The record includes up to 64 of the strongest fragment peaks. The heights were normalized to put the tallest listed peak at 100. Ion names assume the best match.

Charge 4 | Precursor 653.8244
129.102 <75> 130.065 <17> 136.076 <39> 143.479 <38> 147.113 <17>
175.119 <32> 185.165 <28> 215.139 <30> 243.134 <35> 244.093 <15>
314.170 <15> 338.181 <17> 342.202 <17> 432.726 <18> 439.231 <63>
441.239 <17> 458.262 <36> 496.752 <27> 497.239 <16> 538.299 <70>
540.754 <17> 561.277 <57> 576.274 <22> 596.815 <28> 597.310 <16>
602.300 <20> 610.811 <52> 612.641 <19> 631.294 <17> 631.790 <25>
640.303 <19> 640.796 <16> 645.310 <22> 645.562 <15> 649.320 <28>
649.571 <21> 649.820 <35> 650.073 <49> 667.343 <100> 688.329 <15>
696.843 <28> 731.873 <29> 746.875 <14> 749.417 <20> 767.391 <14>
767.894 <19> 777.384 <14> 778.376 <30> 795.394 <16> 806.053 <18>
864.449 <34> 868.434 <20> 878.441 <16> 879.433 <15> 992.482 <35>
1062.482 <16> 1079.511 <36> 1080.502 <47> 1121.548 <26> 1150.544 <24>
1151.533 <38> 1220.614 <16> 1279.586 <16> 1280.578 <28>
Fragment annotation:
m/z 136.076: immonium Y
m/z 175.119: y1
m/z 215.139: int(EL-CO)
m/z 243.134: int(EL)
m/z 244.093: int(DQ)
m/z 314.170: int(IEA)
m/z 338.181: y2
m/z 342.202: int(EVI)
m/z 432.726: b7(2+)
m/z 439.231: y3
m/z 496.752: b8(2+)
m/z 538.299: y4
m/z 561.277: b9(2+)
m/z 602.300: b10-NH3(2+)
m/z 610.811: b10(2+)
m/z 631.294: y11-H2O(2+)
m/z 631.790: y11-NH3(2+)
m/z 640.303: y11(2+)
m/z 649.320: b17(3+)
m/z 649.571: p-NH3(4+)
m/z 649.820: p-NH3(4+) M+1
m/z 650.073: p-NH3(4+) M+2
m/z 667.343: y5
m/z 688.329: y12-NH3(2+)
m/z 696.843: y12(2+)
m/z 731.873: b12(2+)
m/z 749.417: b6
m/z 767.391: b13(2+)
m/z 767.894: b13(2+) M+1
m/z 777.384: y6-H2O
m/z 778.376: y6-NH3
m/z 795.394: y6
m/z 864.449: b7
m/z 878.441: y7
m/z 992.482: y8
m/z 1062.482: y9-NH3
m/z 1079.511: y9
m/z 1121.548: b9
m/z 1150.544: y10
m/z 1220.614: b10
m/z 1279.586: y11
Top hit: SKKYELDQEVIEASNT(-h2o)QEVTYR (confidence 0.80); else SKKYELDQEVIEAS(-h2o)NTQEVTYR (confidence 0.05)
Protein match: Chromosome condensation protein dpy-27 (dpy-27, P48996)
Location: 583-604
Observed mass: 2611.268 Da

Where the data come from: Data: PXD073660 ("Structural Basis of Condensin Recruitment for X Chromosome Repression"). The sample was prepared from Caenorhabditis elegans. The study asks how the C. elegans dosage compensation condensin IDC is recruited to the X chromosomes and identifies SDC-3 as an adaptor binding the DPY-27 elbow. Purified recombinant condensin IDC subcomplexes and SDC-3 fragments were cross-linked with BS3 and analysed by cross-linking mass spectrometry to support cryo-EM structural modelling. Experimental condition: treatment: BS3 cross-linking; dose: 0.5 mM BS3; extract: in-gel trypsin digest of cross-linked bands. The digesting enzyme was trypsin. Note that the instrument was Orbitrap Ascend.